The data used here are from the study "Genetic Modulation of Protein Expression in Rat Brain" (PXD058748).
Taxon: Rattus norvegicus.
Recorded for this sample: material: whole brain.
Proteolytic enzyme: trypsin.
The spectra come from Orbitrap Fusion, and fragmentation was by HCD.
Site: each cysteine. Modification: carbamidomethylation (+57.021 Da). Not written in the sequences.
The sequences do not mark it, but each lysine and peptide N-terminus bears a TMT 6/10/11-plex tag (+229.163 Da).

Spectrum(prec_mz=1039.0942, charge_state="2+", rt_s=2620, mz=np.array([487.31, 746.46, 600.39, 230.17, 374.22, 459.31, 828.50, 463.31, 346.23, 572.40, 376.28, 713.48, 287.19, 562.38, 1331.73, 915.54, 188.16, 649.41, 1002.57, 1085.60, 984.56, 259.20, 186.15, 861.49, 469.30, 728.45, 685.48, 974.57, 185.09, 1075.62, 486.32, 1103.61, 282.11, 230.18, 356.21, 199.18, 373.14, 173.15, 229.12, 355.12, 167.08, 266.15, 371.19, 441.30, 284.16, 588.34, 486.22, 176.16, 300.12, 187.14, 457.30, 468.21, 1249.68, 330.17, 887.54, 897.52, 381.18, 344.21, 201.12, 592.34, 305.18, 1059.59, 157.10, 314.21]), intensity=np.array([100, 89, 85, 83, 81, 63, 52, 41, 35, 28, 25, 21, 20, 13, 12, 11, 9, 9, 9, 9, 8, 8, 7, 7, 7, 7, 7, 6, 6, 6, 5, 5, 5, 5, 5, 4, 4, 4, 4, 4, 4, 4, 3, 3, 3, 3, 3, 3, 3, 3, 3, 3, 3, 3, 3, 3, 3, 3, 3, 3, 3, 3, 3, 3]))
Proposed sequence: GSLLIDSSTIDPSVSK (0.99)
Chemical formula: C85[13C]8H159N19[15N]2O31
Matched intensity: 92%
Protein's organism: Rattus norvegicus
Measured neutral mass: 2076.174 Da
Annotation: 157.10 is int PS-CO, 167.08 is int PS-H2O, 185.09 is int PS, 201.12 is int SL, 229.12 is int ID, 230.17 is tag ion, 259.20 is a1, 266.15 is int PSV-H2O, 282.11 is int DPS-H2O, 284.16 is int PSV, 287.19 is b1, 300.12 is int DPS, 314.21 is int SLL, 330.17 is int TID, 346.23 is a2, 356.21 is b2-H2O, 371.19 is int PSVS, 374.22 is b2, 376.28 is y1, 459.31 is a3, 463.31 is y2, 469.30 is b3-H2O, 487.31 is b3, 562.38 is y3, 572.40 is a4, 600.39 is b4, 649.41 is y4, 685.48 is a5, 713.48 is b5, 728.45 is y5-H2O, 746.46 is y5, 828.50 is b6, 861.49 is y6, 887.54 is a7, 897.52 is b7-H2O, 915.54 is b7, 974.57 is y7, 984.56 is b8-H2O, 1002.57 is b8, 1075.62 is y8, 1085.60 is b9-H2O, 1103.61 is b9, 1249.68 is y10, 1331.73 is b11